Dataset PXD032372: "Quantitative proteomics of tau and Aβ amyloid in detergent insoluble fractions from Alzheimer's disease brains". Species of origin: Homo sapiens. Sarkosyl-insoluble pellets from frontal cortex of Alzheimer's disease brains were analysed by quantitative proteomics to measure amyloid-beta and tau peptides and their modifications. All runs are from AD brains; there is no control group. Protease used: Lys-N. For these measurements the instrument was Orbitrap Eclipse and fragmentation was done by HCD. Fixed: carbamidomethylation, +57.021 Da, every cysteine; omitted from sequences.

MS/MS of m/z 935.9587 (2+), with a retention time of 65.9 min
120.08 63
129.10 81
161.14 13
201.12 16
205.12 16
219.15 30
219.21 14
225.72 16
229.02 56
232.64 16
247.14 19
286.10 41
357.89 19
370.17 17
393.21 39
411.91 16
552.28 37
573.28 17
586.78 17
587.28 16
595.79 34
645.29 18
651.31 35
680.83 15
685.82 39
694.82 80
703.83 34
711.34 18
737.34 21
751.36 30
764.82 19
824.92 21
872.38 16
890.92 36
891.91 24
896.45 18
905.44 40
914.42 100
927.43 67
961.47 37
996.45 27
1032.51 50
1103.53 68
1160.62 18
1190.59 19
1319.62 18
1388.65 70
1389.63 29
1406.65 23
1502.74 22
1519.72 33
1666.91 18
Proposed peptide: KYTPSGQAGAAASESLFVS (confidence 0.99)
Calculated monoisotopic mass: 1869.9109 Da
Explained intensity: 55%
From protein: Fructose-bisphosphate aldolase A (ALDOA, P04075)
Organism: Homo sapiens
Termini: one end was not made by the enzyme
Residues whose order the peaks leave open: K1-T3, P4-A10, V18-S19
Labelled peaks:
b15-H2O^2+	694.82
b15-H2O	1388.65
b12	1103.53
p-NH3^2+	927.43
immonium F	120.08
b11	1032.51
b3	393.21
b10	961.47
b12^2+	552.28
b14-H2O^2+	651.31
b15^2+	703.83
b13^2+	595.79
b16	1519.72
int(FV-CO)	219.15
b16-H2O^2+	751.36
b15-NH3	1389.63
b15	1406.65
b17-H2O^2+	824.92
b13	1190.59
int(FV)	247.14
b14	1319.62
int(PSGQ)	370.17
b13-H2O^2+	586.78
y2	205.12
b13-NH3^2+	587.28
int(SL)	201.12